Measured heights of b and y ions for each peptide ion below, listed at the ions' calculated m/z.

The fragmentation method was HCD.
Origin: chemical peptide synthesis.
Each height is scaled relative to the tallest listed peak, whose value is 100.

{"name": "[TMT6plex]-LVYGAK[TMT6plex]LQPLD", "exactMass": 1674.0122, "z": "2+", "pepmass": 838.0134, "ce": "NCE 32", "msms": {"247.129": [3, "y2"],"343.254": [18, "b1"],"344.182": [8, "y3"],"442.323": [19, "b2"],"545.855": [13, "b6 2+"],"602.397": [20, "b7 2+"],"605.386": [6, "b3"],"662.407": [4, "b4"],"666.426": [100, "b8 2+"],"714.953": [6, "b9 2+"],"733.445": [3, "b5"],"771.495": [23, "b10 2+"],"942.582": [4, "y6"],"1013.619": [3, "y7"],"1070.641": [11, "y8"],"1090.703": [7, "b6"],"1203.786": [7, "b7"],"1233.704": [16, "y9"],"1331.845": [17, "b8"],"1332.772": [16, "y10"]}}

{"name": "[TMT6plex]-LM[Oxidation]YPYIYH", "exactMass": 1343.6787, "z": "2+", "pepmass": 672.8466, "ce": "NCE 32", "msms": {"156.077": [100, "y1"],"319.140": [57, "y2"],"343.254": [7, "b1"],"432.224": [5, "y3"],"490.290": [9, "b2"],"653.353": [27, "b3"],"692.340": [3, "y5"],"750.406": [2, "b4"],"913.469": [34, "b5"],"1026.553": [32, "b6"],"1189.616": [16, "b7"]}}

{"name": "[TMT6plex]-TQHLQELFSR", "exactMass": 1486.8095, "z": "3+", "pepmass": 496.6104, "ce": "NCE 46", "msms": {"175.119": [27, "y1"],"262.151": [9, "y2"],"298.671": [13, "b3 2+"],"331.218": [50, "b1"],"355.213": [2, "b4 2+"],"409.219": [10, "y3"],"419.243": [3, "b5 2+"],"459.276": [100, "b2"],"483.764": [2, "b6 2+"],"522.303": [15, "y4"],"579.307": [1, "y9 2+"],"596.335": [24, "b3"],"651.346": [11, "y5"],"709.419": [3, "b4"],"779.405": [12, "y6"],"892.489": [5, "y7"]}}

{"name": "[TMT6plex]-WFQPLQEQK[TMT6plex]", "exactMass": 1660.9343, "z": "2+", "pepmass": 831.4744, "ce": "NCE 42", "msms": {"376.276": [41, "y1"],"416.250": [100, "b1"],"504.334": [26, "y2"],"563.318": [44, "b2"],"633.377": [13, "y3"],"691.377": [36, "b3"],"761.435": [12, "y4"],"788.429": [2, "b4"],"874.520": [6, "y5"],"901.513": [4, "b5"],"971.572": [22, "y6"],"1029.572": [2, "b6"],"1099.631": [1, "y7"],"1158.615": [1, "b7"],"1246.699": [2, "y8"]}}

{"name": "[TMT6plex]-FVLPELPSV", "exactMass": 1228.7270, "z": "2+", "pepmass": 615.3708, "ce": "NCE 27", "msms": {"205.118": [5, "y2"],"302.171": [100, "y3"],"377.239": [1, "b1"],"415.255": [4, "y4"],"476.307": [4, "b2"],"589.391": [20, "b3"],"641.350": [1, "y6"],"815.486": [29, "b5"],"928.570": [62, "b6"]}}

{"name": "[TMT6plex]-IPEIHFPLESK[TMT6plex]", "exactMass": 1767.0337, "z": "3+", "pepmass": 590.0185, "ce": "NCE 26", "msms": {"343.254": [6, "b1"],"376.276": [3, "y1"],"401.747": [34, "y5 2+"],"410.250": [100, "b5 2+"],"463.308": [13, "y2"],"475.281": [23, "y6 2+"],"483.784": [60, "b6 2+"],"532.311": [3, "b7 2+"],"543.811": [4, "y7 2+"],"569.350": [17, "b3"],"588.853": [5, "b8 2+"],"592.350": [15, "y3"],"600.353": [9, "y8 2+"],"653.374": [5, "b9 2+"],"682.434": [28, "b4"],"705.434": [8, "y4"],"713.401": [3, "y10 2+"],"802.487": [96, "y5"],"819.493": [17, "b5"],"949.556": [9, "y6"],"966.561": [13, "b6"]}}

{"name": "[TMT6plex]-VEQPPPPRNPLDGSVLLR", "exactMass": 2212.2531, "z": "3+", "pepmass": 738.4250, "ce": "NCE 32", "msms": {"175.119": [40, "y1"],"288.203": [2, "y2"],"329.239": [22, "b1"],"401.287": [2, "y3"],"458.281": [28, "b2"],"485.290": [2, "y9 2+"],"565.830": [18, "b8 2+"],"586.340": [58, "b3"],"622.851": [20, "b9 2+"],"644.409": [80, "y6"],"668.888": [1, "y12 2+"],"671.377": [1, "b10 2+"],"683.393": [6, "b4"],"717.415": [8, "y13 2+"],"727.919": [4, "b11 2+"],"759.436": [6, "y7"],"765.941": [8, "y14 2+"],"780.445": [2, "b5"],"785.433": [100, "b12 2+"],"813.944": [2, "b13 2+"],"814.468": [36, "y15 2+"],"857.460": [8, "b14 2+"],"878.497": [11, "y16 2+"],"906.994": [11, "b15 2+"],"943.018": [12, "y17 2+"],"963.536": [14, "b16 2+"],"969.573": [11, "y9"],"1020.078": [12, "b17 2+"],"1083.616": [6, "y10"]}}

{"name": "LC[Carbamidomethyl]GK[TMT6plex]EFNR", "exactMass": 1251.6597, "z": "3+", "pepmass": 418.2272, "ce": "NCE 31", "msms": {"175.119": [9, "y1"],"274.122": [4, "b2"],"289.162": [3, "y2"],"436.230": [8, "y3"],"461.769": [5, "y5 2+"],"490.280": [100, "y6 2+"],"565.273": [8, "y4"],"570.295": [97, "y7 2+"]}}

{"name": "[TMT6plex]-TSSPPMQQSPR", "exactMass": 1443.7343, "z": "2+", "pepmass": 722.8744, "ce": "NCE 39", "msms": {"175.119": [24, "y1"],"272.172": [51, "y2"],"331.218": [54, "b1"],"359.204": [14, "y3"],"418.250": [45, "b2"],"422.211": [4, "y7 2+"],"470.737": [17, "y8 2+"],"487.262": [33, "y4"],"505.282": [100, "b3"],"602.335": [4, "b4"],"615.321": [8, "y5"],"699.387": [3, "b5"],"746.361": [3, "y6"],"830.428": [33, "b6"],"843.414": [20, "y7"],"940.467": [86, "y8"],"958.487": [27, "b7"],"1027.499": [22, "y9"],"1086.545": [14, "b8"],"1114.531": [40, "y10"],"1173.577": [12, "b9"],"1270.630": [9, "b10"]}}

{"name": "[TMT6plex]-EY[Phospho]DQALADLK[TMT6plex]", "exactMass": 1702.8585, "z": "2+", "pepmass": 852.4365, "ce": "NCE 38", "msms": {"359.213": [25, "b1"],"376.276": [48, "y1"],"489.360": [100, "y2"],"602.242": [9, "b2"],"604.387": [21, "y3"],"675.424": [23, "y4"],"717.269": [59, "b3"],"788.508": [14, "y5"],"845.328": [27, "b4"],"859.545": [11, "y6"],"916.365": [26, "b5"],"987.604": [15, "y7"],"1029.449": [22, "b6"],"1100.486": [10, "b7"],"1102.631": [4, "y8"],"1215.513": [36, "b8"],"1328.597": [5, "b9"],"1345.660": [4, "y9"]}}

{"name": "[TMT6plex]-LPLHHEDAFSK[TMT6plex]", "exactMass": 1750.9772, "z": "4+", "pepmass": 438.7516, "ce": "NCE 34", "msms": {"232.158": [6, "y2 2+"],"305.692": [1, "y3 2+"],"343.254": [16, "b1"],"345.729": [3, "b4 2+"],"357.864": [19, "b7 3+"],"376.276": [41, "y1"],"381.543": [2, "b8 3+"],"414.258": [15, "b5 2+"],"440.307": [2, "b2"],"463.308": [82, "y2"],"478.779": [15, "b6 2+"],"536.293": [100, "b7 2+"],"553.391": [12, "b3"],"571.811": [42, "b8 2+"],"610.376": [3, "y3"],"645.346": [2, "b9 2+"],"690.450": [20, "b4"]}}